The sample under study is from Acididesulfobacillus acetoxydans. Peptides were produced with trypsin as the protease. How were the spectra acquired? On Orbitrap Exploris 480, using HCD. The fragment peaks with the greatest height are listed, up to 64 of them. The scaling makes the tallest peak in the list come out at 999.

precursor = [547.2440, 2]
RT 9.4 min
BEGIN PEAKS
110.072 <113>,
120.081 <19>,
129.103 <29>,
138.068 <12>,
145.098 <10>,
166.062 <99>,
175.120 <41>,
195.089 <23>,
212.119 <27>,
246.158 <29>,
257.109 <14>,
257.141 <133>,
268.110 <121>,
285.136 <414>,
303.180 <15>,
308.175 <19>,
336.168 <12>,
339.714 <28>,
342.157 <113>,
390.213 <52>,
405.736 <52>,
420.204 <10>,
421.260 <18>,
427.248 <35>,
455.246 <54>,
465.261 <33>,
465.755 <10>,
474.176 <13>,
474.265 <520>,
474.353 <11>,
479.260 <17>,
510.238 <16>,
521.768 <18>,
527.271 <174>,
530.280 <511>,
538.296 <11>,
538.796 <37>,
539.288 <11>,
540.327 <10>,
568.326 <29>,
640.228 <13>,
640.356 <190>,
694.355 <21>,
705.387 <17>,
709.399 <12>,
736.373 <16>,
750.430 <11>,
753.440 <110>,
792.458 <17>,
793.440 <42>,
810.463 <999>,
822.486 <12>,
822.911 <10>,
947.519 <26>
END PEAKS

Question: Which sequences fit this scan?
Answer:
  M[+15.9949]DHGYLDAR (0.95)

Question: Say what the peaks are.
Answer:
H immonium 110.072
y1 175.120
y2 246.158
y4 474.265
y6 694.355
Further peaks fit a co-eluting peptide: FHGLLHSGAR, charge 2, m/z 547.80; its peaks: b2 285.136, y3 303.180, b3 342.157, y4 390.213, y5 527.271, b5 568.326, y6 640.356, b6 705.387, y7 753.440, y8 810.463, y9 947.519